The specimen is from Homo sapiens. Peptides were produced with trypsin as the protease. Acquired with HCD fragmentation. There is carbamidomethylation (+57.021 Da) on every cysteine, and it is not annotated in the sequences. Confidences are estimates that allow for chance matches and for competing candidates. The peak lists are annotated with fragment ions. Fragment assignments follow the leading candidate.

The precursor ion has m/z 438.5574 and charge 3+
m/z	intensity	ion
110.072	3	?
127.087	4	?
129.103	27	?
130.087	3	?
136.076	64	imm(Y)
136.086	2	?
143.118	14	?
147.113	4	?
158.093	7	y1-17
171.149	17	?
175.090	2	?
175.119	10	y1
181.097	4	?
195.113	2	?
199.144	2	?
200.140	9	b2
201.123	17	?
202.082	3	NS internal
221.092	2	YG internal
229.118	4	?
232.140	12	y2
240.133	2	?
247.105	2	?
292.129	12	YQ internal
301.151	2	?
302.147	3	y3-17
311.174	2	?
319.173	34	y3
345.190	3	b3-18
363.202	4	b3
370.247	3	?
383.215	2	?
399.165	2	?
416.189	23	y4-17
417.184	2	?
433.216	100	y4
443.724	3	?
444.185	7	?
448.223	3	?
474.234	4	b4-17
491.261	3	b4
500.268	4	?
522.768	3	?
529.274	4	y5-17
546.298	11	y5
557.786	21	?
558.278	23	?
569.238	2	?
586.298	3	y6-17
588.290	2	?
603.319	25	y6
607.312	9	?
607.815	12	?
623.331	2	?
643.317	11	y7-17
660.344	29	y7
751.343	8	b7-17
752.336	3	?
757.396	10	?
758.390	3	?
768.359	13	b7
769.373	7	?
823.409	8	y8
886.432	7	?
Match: AKYQYGGLNSGR - confident, 98%
Monoisotopic mass: 1312.6524 Da
Matched intensity: 62%
Bond coverage: 10 of 11
From protein: Serine/threonine-protein phosphatase PP1-beta catalytic subunit (PPP1CB, P62140)
Protein's organism: Homo sapiens
Order taken from the database: A1-K2